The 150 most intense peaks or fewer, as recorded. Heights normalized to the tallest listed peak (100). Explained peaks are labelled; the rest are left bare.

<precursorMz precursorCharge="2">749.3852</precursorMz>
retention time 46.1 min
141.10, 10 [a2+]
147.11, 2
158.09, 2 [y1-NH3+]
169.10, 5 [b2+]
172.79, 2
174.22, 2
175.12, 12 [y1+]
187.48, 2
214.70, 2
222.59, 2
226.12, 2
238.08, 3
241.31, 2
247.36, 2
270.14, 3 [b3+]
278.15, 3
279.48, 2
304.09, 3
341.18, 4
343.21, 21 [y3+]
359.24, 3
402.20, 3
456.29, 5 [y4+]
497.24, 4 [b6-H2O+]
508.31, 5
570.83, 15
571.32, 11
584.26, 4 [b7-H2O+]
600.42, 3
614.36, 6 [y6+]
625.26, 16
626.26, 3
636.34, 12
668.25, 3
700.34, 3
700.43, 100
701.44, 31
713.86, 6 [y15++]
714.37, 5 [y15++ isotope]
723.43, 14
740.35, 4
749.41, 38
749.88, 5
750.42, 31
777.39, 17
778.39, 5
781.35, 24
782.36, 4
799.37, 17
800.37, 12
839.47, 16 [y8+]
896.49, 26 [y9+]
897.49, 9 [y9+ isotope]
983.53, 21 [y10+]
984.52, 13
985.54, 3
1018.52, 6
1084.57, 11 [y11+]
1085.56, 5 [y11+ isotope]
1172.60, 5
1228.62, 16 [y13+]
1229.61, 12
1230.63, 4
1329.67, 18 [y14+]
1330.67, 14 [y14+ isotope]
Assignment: APTGSTSGPQGTLPAR, 0.99
Formula: C62H104N20O23 | Theoretical neutral mass: 1496.7583 Da | Matched intensity: 32% | Bond coverage: 11 of 15 | From protein: Death-inducer obliterator 1 (Dido1, A0A8I5ZXE0) | Species: Rattus norvegicus | Observed mass: 1496.756 Da

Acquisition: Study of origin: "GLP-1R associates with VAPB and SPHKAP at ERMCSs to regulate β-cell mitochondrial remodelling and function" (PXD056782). Organism: Rattus norvegicus. Experimental condition: material: beta cell line (insulinoma cells); extract: anti-FLAG co-immunoprecipitate, on-bead tryptic digest. Digestion of the proteins employed trypsin. Acquisition details: instrument Q Exactive, fragmentation HCD.